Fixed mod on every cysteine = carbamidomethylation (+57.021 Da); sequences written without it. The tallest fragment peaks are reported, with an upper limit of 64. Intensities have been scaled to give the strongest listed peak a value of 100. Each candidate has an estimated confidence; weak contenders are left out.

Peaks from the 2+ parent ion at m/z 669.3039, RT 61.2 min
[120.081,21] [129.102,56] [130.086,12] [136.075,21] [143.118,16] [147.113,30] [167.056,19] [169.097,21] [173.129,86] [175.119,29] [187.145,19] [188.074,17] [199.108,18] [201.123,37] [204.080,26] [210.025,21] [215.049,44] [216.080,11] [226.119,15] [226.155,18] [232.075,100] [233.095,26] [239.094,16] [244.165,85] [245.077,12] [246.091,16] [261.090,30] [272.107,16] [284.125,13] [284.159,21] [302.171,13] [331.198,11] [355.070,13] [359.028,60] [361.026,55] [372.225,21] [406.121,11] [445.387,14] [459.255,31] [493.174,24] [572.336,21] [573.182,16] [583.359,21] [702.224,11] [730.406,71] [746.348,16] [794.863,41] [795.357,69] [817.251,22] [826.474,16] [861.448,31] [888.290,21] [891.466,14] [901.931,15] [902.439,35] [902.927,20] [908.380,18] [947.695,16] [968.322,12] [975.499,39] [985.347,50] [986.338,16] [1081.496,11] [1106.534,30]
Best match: ACMNMGTLSGAPK
How sure: very strong
Mods: only the fixed ones
Molecular formula: C53H92N16O18S3
Share of listed intensity explained: 36%
Measured neutral mass: 1336.593 Da
Order not shown by the fragments: A1-C2, G6-T7, G10-A11
What each peak is: b2+ at 232.08, y2+ at 244.17, y8+ at 730.41, y1-H2O+ at 129.10, y10+ at 975.50, y9+ at 861.45, y5+ at 459.26, y1+ at 147.11, y11+ at 1106.53, a2+ at 204.08, y6+ at 572.34, y4+ at 372.23, internal TLS-H2O at 284.16, y2-H2O+ at 226.16, internal GAP at 226.12, internal TLS at 302.17, y1-NH3+ at 130.09, internal CMN at 406.12

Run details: The proteins were cleaved with trypsin. These are HCD spectra acquired on Q Exactive.